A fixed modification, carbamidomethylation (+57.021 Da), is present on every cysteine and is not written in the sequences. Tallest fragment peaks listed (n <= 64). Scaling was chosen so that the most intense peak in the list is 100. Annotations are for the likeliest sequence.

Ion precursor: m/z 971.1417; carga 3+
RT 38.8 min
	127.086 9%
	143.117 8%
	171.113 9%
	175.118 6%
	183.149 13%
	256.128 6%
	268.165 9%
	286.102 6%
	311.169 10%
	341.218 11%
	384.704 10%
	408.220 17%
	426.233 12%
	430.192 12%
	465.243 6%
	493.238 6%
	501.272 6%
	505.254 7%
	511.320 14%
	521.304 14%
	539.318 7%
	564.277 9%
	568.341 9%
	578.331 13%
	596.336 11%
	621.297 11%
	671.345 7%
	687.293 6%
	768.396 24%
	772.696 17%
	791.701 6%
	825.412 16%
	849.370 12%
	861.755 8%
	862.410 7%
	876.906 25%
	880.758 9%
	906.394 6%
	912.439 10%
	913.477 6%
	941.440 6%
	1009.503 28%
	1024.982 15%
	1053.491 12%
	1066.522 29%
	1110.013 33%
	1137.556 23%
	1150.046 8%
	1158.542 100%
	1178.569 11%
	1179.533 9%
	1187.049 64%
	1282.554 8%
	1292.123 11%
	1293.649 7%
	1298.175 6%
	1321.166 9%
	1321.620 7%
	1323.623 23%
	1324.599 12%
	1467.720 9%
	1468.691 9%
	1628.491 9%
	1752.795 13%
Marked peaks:
a2: 143.117
b2: 171.113
y1: 175.118
TGP internal: 256.128
GPI internal: 268.165
P(ox)GD internal: 286.102
b4-H2O: 311.169
y8²⁺: 384.704
b5-H2O: 408.220
b5: 426.233
DKGE internal: 430.192
y5: 501.272
y11²⁺: 505.254
a6: 511.320
b6-H2O: 521.304
b6: 539.318
a7: 568.341
b7-H2O: 578.331
b7: 596.336
y7: 671.345
y8: 768.396
y9: 825.412
y30³⁺: 880.758
y10: 912.439
y11: 1009.503
y23²⁺: 1024.982
y24²⁺: 1053.491
y12: 1066.522
y25²⁺: 1110.013
y13: 1137.556
y26²⁺: 1158.542
y27²⁺: 1187.049
y29²⁺: 1292.123
y15: 1323.623
Peptide: GLTGPIGPP(ox)GP(ox)AGAP(ox)GDKGEAGPSGPP(ox)GPTGAR
Estimated probability: 0.70
Could also be: n/a

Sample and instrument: Protein digestion was performed with trypsin. Spectra from LTQ Orbitrap Velos.